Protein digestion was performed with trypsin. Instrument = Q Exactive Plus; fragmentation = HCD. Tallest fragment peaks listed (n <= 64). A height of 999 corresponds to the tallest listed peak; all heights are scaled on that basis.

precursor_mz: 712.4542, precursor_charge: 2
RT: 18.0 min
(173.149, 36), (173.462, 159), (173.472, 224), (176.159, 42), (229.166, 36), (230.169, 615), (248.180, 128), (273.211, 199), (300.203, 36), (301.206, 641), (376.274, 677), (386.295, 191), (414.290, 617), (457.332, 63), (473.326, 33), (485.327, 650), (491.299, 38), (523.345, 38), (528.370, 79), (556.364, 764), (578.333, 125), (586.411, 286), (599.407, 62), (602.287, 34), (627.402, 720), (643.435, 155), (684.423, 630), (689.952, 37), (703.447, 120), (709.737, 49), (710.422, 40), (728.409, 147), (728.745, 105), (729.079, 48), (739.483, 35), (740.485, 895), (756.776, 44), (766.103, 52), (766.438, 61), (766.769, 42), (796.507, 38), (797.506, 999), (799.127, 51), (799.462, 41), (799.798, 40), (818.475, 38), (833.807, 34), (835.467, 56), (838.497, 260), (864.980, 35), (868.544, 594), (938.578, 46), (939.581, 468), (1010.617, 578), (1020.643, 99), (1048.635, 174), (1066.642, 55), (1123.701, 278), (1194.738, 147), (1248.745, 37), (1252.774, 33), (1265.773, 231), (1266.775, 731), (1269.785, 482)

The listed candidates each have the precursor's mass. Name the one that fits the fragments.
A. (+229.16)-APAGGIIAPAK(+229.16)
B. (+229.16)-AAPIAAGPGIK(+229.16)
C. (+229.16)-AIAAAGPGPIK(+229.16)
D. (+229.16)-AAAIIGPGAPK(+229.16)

Answer C: (+229.16)-AIAAAGPGPIK(+229.16). The b and y ions that match come to 4 for A, 5 for B, 17 for C and 7 for D.

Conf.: 0.99
Peak identities:
  376.274 y1+
  586.411 y3+
  643.435 y4+
  740.485 y5+
  797.506 y6+
  868.544 y7+
  939.581 y8+
  1010.617 y9+
  1123.701 y10+
  301.206 b1+
  414.290 b2+
  485.327 b3+
  556.364 b4+
  627.402 b5+
  684.423 b6+
  838.497 b8+
  1048.635 b10+
  273.211 a1+
  386.295 a2+
  457.332 a3+
  528.370 a4+
  599.407 a5+
  1020.643 a10+
  703.447 prec-H2O++
  230.169 whole tag